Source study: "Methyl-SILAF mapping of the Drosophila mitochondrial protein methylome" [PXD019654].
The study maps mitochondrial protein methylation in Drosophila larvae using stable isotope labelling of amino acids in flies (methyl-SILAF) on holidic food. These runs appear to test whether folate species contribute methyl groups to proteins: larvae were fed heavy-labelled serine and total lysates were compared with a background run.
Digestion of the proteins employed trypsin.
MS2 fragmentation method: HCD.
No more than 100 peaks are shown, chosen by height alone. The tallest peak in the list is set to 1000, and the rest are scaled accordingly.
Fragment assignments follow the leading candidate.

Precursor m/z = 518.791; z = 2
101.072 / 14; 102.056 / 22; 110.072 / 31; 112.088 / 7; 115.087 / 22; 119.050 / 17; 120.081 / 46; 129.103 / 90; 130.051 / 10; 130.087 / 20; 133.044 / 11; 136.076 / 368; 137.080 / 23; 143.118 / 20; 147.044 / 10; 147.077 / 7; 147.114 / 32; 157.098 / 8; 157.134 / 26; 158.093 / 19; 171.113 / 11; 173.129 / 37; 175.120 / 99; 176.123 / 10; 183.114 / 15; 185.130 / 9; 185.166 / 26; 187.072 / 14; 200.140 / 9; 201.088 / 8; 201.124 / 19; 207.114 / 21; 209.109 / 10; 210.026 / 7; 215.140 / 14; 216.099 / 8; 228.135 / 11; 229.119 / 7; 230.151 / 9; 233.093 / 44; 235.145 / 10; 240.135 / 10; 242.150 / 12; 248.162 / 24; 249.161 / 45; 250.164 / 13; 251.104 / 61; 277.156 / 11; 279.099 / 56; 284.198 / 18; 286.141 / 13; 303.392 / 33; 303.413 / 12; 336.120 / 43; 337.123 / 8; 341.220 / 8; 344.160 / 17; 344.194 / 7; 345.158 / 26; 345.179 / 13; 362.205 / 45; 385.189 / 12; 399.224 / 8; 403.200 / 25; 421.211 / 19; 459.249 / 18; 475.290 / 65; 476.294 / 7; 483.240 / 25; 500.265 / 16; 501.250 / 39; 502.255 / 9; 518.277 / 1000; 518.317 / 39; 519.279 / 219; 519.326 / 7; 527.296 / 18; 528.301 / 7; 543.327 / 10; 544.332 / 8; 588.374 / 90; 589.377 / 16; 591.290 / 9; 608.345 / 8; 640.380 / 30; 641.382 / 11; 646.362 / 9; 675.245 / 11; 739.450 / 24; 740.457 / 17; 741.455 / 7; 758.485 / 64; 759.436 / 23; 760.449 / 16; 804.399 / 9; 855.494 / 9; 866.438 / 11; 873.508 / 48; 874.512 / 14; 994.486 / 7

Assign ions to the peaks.
imm(Y) = 136.08; y5 = 588.37; y1-H2O = 129.10; y4 = 475.29; y7 = 758.49; a2 = 251.10; b2 = 279.10; y8 = 873.51; y3 = 362.21; b3 = 336.12; y1 = 147.11; y2 = 248.16; imm(Y) 13C = 137.08; GI-CO internal = 143.12; y1-NH3 = 130.09; GII internal = 284.20; y5 13C = 589.38; y8 13C = 874.51; y3-NH3 = 345.18; DGI internal = 286.14; GI internal = 171.11; LN internal = 228.14; LN-CO internal = 200.14; y2-H2O = 230.15; y8-H2O = 855.49; NT internal = 216.10; ILN internal = 341.22; b3 13C = 337.12; DGII internal = 399.22; y4 13C = 476.29; y3-H2O = 344.19

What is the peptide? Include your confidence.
{"YDGIILNTK": "99%"}

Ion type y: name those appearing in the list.
y1, y2, y3, y4, y5, y7 and y8.

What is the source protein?
Large ribosomal subunit protein uL5 (RpL11, P46222), residues 175 to 183.